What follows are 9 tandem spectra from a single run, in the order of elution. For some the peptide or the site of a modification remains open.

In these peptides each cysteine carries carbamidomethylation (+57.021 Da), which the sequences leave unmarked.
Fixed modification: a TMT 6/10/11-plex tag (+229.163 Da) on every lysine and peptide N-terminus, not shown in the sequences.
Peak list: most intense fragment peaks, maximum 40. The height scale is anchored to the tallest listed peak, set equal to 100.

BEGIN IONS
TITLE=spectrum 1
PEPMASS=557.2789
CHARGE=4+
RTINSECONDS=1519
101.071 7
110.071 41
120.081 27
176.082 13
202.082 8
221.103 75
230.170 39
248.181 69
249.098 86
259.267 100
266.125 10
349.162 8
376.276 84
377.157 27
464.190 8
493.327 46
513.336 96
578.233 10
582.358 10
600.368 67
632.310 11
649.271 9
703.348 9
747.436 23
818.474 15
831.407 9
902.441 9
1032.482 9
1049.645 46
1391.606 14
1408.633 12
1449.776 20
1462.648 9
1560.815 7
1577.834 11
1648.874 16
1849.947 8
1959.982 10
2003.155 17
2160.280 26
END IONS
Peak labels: {"y1 +K": 376.276, "y2 +H": 513.336, "y3 +S": 600.368, "y4 +F": 747.436, "y5 +A": 818.474, "b11": 1408.633, "y3-H2O": 582.358, "b11-NH3": 1391.606, "b12-NH3": 1462.648, "immonium Q": 101.071, "immonium H": 110.071, "immonium F": 120.081, "intact tag": 230.170}
Likeliest peptide: QHQSN[Ammonia-loss]AQGSEEAFSHK - 10% or QHQ[Ammonia-loss]SNAQGSEEAFSHK - 10% or Q[Ammonia-loss]HQSNAQGSEEAFSHK - 10% or QHQSNAQ[Ammonia-loss]GSEEAFSHK - 10%
The fragments leave the site open.

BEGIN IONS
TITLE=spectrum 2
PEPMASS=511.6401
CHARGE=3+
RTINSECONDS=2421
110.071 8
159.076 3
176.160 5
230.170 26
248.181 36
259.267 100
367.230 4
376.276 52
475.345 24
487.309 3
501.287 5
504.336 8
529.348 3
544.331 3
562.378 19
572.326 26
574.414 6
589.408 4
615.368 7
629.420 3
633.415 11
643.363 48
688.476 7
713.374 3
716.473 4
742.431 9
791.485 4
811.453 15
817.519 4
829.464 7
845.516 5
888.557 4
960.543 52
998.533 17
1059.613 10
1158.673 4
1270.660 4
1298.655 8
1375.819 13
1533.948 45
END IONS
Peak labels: {"y1 +K": 376.276, "y2 +V": 475.345, "y3 +S": 562.378, "y4 +A": 633.415, "y6 +SA": 791.485, "b3 +PSS": 501.287, "b4 +A": 572.326, "b5 +A": 643.363, "b6 +V": 742.431, "b7 +S": 829.464, "b7-H2O": 811.453, "a4": 544.331, "a5": 615.368, "intact tag": 230.170}
Likeliest peptide: PSSAAVSAASVK - 99%
Modified residues: only the fixed ones | Chemical formula: C61[13C]8H119N15[15N]2O21 | Precursor mass error: +0.6 ppm | Order not shown by the fragments: P1-S3

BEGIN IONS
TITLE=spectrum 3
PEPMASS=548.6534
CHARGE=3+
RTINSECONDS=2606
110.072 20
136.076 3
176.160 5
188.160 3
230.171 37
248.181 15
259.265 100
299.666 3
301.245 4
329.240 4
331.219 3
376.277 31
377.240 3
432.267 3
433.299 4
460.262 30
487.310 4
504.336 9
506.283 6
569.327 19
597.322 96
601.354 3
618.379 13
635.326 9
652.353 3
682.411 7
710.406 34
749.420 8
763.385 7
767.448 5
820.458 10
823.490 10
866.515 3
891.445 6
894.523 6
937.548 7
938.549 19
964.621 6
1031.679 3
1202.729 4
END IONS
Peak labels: {"y1 +K": 376.277, "y2 +Q": 504.336, "y3 +N": 618.379, "y4 +M": 749.420, "y5 +A": 820.458, "b1 +T": 331.219, "b2 +E": 460.262, "b3 +H": 597.322, "b4 +L": 710.406, "b5 +L": 823.490, "b6 +A": 894.523, "y2-NH3": 487.310, "y3-NH3": 601.354, "a2": 432.267, "a3": 569.327, "a4": 682.411, "immonium H": 110.072, "intact tag": 230.171}
Likeliest peptide: TEHLLAMNQK with an M+1 precursor - 99%
Modified residues: only the fixed ones | Chemical formula: C66[13C]8H125N17[15N]2O20S | Order not shown by the fragments: none

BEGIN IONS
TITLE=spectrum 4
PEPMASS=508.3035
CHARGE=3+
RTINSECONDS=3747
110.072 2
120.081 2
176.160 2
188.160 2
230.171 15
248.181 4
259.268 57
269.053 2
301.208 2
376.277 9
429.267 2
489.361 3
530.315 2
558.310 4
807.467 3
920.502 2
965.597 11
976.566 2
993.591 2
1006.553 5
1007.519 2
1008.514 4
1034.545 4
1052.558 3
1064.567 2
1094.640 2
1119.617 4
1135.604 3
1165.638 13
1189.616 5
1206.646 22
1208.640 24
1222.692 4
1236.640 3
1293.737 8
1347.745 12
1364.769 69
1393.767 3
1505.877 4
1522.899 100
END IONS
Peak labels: no assignments
Likeliest peptide: no confident match

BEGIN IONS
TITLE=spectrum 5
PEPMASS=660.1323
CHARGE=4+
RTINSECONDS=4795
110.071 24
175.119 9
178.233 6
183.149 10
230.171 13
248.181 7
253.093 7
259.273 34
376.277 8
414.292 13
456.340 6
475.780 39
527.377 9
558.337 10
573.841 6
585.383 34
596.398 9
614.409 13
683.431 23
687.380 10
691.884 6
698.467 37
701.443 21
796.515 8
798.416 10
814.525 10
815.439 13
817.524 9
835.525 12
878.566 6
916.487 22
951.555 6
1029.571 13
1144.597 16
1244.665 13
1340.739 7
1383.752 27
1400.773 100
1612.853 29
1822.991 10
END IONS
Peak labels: {"y1 +R": 175.119, "y4 +KRE": 817.524, "y9": 1400.773, "y11 +PD": 1612.853, "y13 +PI": 1822.991, "b2 +AL": 414.292, "b3 +L": 527.377, "b4 +S": 614.409, "b5 +S": 701.443, "b6 +I": 814.525, "y9-NH3": 1383.752, "y9-H2O(2+)": 691.884, "y11-NH3(2+)": 798.416, "b4-H2O": 596.398, "b5-H2O": 683.431, "b6-H2O": 796.515, "intact tag": 230.171}
Likeliest peptide: ALLSSIPIPDPELEDKRER with an M+1 precursor - 99%
Modified residues: only the fixed ones | Chemical formula: C111[13C]8H200N28[15N]2O36 | Order not shown by the fragments: A1-L2, P7-I8, P9-D10, P11-D15, K16-E18

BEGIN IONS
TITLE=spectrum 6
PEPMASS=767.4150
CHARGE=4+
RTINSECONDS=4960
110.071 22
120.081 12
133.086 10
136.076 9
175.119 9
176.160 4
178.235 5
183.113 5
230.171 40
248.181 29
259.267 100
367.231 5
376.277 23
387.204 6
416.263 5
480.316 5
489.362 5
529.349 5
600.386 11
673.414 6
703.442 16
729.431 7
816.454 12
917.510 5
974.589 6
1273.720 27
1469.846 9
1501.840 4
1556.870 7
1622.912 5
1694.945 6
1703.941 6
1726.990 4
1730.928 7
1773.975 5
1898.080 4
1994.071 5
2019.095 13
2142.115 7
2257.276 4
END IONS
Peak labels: {"y1 +R": 175.119, "y4 +AAV": 416.263, "y5 +L": 529.349, "y6 +A": 600.386, "y7 +E": 729.431, "y8 +S": 816.454, "y9 +T": 917.510, "b1 +H": 367.231, "b2 +I": 480.316, "b6": 1273.720, "b8 +PV": 1469.846, "b9 +S": 1556.870, "b10 +F": 1703.941, "b13 +SLD": 2019.095, "immonium H": 110.071, "immonium F": 120.081, "intact tag": 230.171}
Likeliest peptide: HIFCEKPVSFSLDETSEALAAVR with an M+2 precursor - 99%
Modified residues: only the fixed ones | Chemical formula: C131[13C]8H220N32[15N]2O41S | Order not shown by the fragments: F3-K6, P7-V8, S11-D13, A20-V22

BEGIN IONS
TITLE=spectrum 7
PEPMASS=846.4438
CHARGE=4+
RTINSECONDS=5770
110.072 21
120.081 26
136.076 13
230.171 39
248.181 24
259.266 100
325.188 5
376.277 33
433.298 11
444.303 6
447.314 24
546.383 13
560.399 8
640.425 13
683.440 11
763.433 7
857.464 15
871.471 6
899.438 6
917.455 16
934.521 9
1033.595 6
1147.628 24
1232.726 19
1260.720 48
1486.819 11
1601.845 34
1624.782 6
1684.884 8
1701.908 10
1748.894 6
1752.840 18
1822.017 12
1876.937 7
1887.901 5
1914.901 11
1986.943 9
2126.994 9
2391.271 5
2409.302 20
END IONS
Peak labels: {"y1 +K": 376.277, "y3 +AI": 560.399, "y14": 1822.017, "b5": 899.438, "y18-H2O(2+)": 1147.628, "b17-NH3": 2126.994, "immonium F": 120.081, "immonium Y": 136.076, "intact tag": 230.171}
Likeliest peptide: FYTEEGNYDIVGN[Deamidated]NTPVFFIRDAIK with an M+1 precursor - 15% or FYTEEGNYDIVGNNTPVFFIRDAIK with an M+2 precursor - 15% or FYTEEGNYDIVGNN[Deamidated]TPVFFIRDAIK with an M+1 precursor - 15% or FYTEEGN[Deamidated]YDIVGNNTPVFFIRDAIK with an M+1 precursor - 10%
Either deamidation, or the instrument picked a heavier isotope.

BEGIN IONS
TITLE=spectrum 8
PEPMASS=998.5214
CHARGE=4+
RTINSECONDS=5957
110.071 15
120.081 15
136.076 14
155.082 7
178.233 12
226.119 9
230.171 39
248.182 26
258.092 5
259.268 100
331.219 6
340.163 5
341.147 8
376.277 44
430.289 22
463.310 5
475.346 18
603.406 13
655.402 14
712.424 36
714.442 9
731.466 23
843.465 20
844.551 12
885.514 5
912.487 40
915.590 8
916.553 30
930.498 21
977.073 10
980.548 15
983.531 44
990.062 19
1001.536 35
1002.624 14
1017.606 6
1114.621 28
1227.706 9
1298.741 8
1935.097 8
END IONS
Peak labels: {"y1 +K": 376.277, "y2 +V": 475.346, "y3 +Q": 603.406, "y4 +Q": 731.466, "y5 +I": 844.551, "y6 +A": 915.590, "y7 +S": 1002.624, "b1 +T": 331.219, "b2 +V": 430.289, "b4 +PQ": 655.402, "b5 +G": 712.424, "b6 +M": 843.465, "b7 +S": 930.498, "b8 +A": 1001.536, "b9 +L": 1114.621, "b10 +L": 1227.706, "b11 +A": 1298.741, "y4-NH3": 714.442, "b7-H2O": 912.487, "b8-H2O": 983.531, "int PQ": 226.119, "int PDQ": 341.147, "immonium F": 120.081, "intact tag": 230.171}
Likeliest peptide: TVPQGMSALLAFNPDQEAEANEANM[Oxidation]LSAIQQVK with an M+1 precursor - 80% or TVPQGMSALLAFN[Deamidated]PDQEAEANEANM[Oxidation]LSAIQQVK - 5% or TVPQGMSALLAFNPDQEAEANEAN[Deamidated]M[Oxidation]LSAIQQVK - 5% or TVPQGMSALLAFNPDQEAEAN[Deamidated]EANM[Oxidation]LSAIQQVK - 5%
Either deamidation, or the instrument picked a heavier isotope.

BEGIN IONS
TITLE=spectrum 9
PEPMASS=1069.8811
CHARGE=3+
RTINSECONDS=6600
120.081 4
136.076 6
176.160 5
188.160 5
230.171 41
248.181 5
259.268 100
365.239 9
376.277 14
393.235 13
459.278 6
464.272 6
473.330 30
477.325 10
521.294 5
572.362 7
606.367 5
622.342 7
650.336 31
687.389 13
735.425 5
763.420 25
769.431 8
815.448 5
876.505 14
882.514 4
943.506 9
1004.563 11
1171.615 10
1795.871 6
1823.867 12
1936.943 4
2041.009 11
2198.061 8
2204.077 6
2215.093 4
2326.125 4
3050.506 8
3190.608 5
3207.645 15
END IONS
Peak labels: {"y1 +K": 376.277, "y2 +T": 477.325, "y3 +E": 606.367, "y4 +Y": 769.431, "y5 +L": 882.514, "y15": 2041.009, "y16 +Y": 2204.077, "b1 +Y": 393.235, "b2 +A": 464.272, "b3 +G": 521.294, "b4 +E": 650.336, "b5 +L": 763.420, "b6 +I": 876.505, "b7 +Q": 1004.563, "b14": 1823.867, "b15 +L": 1936.943, "b17 +FN": 2198.061, "b18 +Q": 2326.125, "a1": 365.239, "a4": 622.342, "a5": 735.425, "a14": 1795.871, "precursor": 3207.645, "immonium F": 120.081, "immonium Y": 136.076, "intact tag": 230.171}
Likeliest peptide: YAGELIQYPFSSSELFNQLYETK and a sodium ion in place of a proton (+21.982 Da), position not fixed by the fragments - 90%

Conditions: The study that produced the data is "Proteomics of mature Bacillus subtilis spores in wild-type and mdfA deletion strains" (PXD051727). The sample material stems from Bacillus subtilis PY79. Sample details: strain: PY79; material: mature spores; extract: high pH reversed-phase peptide fraction; fraction: 5. Digestion enzyme: trypsin. Run on Orbitrap Fusion.